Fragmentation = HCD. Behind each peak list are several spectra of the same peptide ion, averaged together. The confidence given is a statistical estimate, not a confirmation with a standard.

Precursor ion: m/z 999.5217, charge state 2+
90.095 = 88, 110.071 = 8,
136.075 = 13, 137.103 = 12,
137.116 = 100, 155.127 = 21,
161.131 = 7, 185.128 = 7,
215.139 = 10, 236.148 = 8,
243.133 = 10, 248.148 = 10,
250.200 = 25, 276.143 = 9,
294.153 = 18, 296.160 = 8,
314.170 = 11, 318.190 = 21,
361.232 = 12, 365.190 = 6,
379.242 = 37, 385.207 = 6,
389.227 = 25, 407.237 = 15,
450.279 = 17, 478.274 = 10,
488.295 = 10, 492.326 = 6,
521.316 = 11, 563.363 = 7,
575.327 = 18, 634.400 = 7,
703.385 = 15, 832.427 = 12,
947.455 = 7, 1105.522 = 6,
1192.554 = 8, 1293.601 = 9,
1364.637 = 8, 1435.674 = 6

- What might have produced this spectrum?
  1) LK[+8.0142]ELAAATSSADEGASVAYK[+8.0142] (99%)

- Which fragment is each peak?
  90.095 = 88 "none", 110.071 = 8 "none",
136.075 = 13 "Y immonium", 137.103 = 12 "none",
137.116 = 100 "y(1)-H2O", 155.127 = 21 "y(1)",
161.131 = 7 "none", 185.128 = 7 "LA internal",
215.139 = 10 "EL-CO internal", 236.148 = 8 "none",
243.133 = 10 "EL internal", 248.148 = 10 "none",
250.200 = 25 "b(2)", 276.143 = 9 "none",
294.153 = 18 "none", 296.160 = 8 "ELA-H2O internal",
314.170 = 11 "ELA internal", 318.190 = 21 "y(2)",
361.232 = 12 "b(3)-H2O", 365.190 = 6 "none",
379.242 = 37 "b(3)", 385.207 = 6 "ELAA internal",
389.227 = 25 "y(3)", 407.237 = 15 "none",
450.279 = 17 "K[+8.0142]ELA internal", 478.274 = 10 "none",
488.295 = 10 "y(4)", 492.326 = 6 "b(4)",
521.316 = 11 "none", 563.363 = 7 "b(5)",
575.327 = 18 "y(5)", 634.400 = 7 "b(6)",
703.385 = 15 "y(7)", 832.427 = 12 "y(8)",
947.455 = 7 "y(9)", 1105.522 = 6 "y(11)",
1192.554 = 8 "y(12)", 1293.601 = 9 "y(13)",
1364.637 = 8 "y(14)", 1435.674 = 6 "y(15)"

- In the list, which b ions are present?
  b2, b3, b4, b5 and b6.

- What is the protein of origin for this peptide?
  UPF0381 protein YiiS (yiiS, P32162), residues 47 to 66.

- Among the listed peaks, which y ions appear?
  y1, y2, y3, y4, y5, y7, y8, y9, y11, y12, y13, y14 and y15.